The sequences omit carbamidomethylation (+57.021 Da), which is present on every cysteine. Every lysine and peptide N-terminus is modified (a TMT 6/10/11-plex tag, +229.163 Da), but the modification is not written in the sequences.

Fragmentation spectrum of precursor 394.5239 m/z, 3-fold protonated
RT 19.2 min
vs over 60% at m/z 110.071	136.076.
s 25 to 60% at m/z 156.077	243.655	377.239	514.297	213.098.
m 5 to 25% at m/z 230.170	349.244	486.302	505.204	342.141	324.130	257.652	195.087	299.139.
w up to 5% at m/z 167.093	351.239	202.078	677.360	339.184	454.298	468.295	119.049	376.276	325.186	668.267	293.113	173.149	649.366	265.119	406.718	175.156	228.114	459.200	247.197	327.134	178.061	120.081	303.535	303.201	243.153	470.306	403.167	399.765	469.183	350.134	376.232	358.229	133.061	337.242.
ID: FHYYEGH (99%)
Modified residues: only the fixed ones; Formula: C54[13C]4H73N12[15N]O14; Theoretical neutral mass: 1180.5504 Da; Error: -0.5 ppm; Intensity explained: 83%; Cleavages seen: 6 of 6; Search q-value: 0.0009; Stretches of unproven order: none
Identified fragments: Imm-H (110.071); Imm-F (120.081); Imm-Y (136.076); y1 (156.077); y2-H2O (195.087); y2 (213.098); tag ion (230.170); b2²⁺ (257.652); int(YE-CO) (265.119); int(YE) (293.113); int(YY-CO) (299.139); y3-H2O (324.130); int(YY) (327.134); b3²⁺ (339.184); y3 (342.141); a1 (349.244); int(YEG) (350.134); b1 (377.239); y6²⁺ (403.167); a2 (486.302); y4 (505.204); b2 (514.297); a3 (649.366); y5 (668.267); b3 (677.360)

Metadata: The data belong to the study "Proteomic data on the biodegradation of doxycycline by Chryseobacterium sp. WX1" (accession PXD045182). Organism(s): Chryseobacterium sp. P567. Sample conditions: strain: WX1; material: cells; time: 24 h; medium: doxycycline degradation medium. Protease: trypsin. The mass spectrometer used was Orbitrap Exploris 480, with HCD as the fragmentation method.